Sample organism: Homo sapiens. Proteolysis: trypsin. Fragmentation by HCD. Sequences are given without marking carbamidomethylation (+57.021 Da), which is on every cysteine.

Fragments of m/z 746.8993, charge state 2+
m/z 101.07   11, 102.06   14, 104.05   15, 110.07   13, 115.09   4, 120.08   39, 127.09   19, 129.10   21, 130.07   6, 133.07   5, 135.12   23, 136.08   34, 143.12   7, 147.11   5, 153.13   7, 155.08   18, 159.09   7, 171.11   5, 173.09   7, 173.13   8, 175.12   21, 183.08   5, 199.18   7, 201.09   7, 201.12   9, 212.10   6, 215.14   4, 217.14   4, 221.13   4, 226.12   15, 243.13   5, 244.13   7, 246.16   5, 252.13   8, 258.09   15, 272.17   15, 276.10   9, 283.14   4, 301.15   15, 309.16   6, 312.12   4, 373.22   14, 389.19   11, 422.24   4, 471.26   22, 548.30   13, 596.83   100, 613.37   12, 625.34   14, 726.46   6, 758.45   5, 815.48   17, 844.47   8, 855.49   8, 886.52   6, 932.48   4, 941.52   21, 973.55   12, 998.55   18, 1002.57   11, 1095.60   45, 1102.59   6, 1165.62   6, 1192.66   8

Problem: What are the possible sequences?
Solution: (+43.01)-SLGPPGPPFNITPR
Confidence in the match: 0.99
Other candidates: none

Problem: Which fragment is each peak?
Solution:
120.08 → Imm-F
127.09 → int. GP-CO
143.12 → int. LG-CO
155.08 → int. GP
171.11 → int. LG
175.12 → y1
215.14 → int. IT
226.12 → b2-H2O
244.13 → b2
252.13 → int. GPP
272.17 → y2
283.14 → b3-H2O
301.15 → b3
309.16 → int. GPPG
373.22 → y3
471.26 → y8^2+
548.30 → y10^2+
596.83 → y11^2+
625.34 → y12^2+
844.47 → y7
941.52 → y8
998.55 → y9
1095.60 → y10
1192.66 → y11

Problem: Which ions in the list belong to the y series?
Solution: y1, y2, y3, y7, y8, y9, y10, y11 and y12.

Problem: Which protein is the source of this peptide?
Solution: Myoferlin (MYOF, Q9NZM1), residues 1770 to 1783.